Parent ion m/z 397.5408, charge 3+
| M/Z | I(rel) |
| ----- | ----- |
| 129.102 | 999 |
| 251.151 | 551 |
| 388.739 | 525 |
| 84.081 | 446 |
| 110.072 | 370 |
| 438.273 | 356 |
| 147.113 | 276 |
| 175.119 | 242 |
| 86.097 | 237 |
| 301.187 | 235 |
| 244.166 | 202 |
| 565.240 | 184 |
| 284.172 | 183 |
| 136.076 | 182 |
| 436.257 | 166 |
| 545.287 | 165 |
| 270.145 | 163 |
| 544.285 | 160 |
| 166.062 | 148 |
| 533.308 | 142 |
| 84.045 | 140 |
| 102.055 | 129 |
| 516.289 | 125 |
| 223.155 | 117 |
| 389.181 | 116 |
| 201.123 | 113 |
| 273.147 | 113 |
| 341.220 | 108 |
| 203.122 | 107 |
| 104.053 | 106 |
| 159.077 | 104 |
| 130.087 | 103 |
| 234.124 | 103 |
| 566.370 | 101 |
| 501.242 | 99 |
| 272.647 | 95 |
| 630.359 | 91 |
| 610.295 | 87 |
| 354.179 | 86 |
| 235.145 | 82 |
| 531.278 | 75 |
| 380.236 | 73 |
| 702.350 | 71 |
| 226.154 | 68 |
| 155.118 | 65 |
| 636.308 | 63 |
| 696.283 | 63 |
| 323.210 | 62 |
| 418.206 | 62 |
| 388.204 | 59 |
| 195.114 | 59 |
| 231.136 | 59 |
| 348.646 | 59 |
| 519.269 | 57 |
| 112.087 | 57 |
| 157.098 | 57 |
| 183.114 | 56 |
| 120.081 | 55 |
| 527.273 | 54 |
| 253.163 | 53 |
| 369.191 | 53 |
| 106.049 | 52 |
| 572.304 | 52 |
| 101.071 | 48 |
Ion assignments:
| m/z | ion |
|---|---|
| 84.045 | Q-NH3 immonium |
| 86.097 | L/I immonium |
| 101.071 | Q immonium |
| 110.072 | H immonium |
| 112.087 | R-NH3 immonium |
| 175.119 | y1 |
| 223.155 | a2 |
| 251.151 | b2 |
| 516.289 | y4 |
| 527.273 | y8++ |
| 702.350 | y5 |
Best match: HLTHE[Carbamidomethyl]NVQR, toss-up; alternatively HLTH[Carbamidomethyl]ENVQR, long shot
Too few site-determining ions to place the modification firmly.
Observed mass: 1189.601 Da

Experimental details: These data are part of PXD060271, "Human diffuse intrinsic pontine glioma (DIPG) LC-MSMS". The sample material stems from Homo sapiens. Whole cell lysates pulled down with anti-Flag affinity gel; eluates run on SDS-PAGE, Coomassie-stained, all bands excised and in-gel digested; LC-MS/MS on Q Exactive HF; proteins searched against human UniProt at 1% FDR. Sample details: material: cells; extract: anti-Flag immunoprecipitation. The sample was digested using trypsin. How were the spectra acquired? On Q Exactive HF, using HCD.